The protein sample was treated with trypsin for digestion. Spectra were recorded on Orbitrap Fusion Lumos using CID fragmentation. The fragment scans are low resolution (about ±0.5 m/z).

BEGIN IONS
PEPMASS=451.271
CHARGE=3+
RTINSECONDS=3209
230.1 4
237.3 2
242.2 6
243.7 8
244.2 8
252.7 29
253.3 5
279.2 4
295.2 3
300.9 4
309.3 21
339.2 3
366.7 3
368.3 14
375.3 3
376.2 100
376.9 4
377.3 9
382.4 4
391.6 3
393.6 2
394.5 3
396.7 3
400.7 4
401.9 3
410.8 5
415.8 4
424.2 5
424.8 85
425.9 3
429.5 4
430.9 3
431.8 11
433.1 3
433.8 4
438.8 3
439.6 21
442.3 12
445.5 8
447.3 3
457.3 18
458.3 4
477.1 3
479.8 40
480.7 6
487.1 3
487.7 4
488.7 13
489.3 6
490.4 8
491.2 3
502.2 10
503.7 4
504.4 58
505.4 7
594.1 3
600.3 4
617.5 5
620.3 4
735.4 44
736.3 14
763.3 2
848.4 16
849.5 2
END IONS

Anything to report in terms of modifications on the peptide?
Affirmative: a TMT 6/10/11-plex tag on the N-terminus and a TMT 6/10/11-plex tag on K8.

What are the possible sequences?
* [TMT6plex]-ASDFLVNK[TMT6plex] (fairly confident, 85%)

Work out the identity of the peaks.
ion	m/z
y1	376.2
y2	490.4
b5	763.3
b6 2+	431.8
b7 2+	488.7
b7-H2O 2+	479.8
y2 M+1	491.2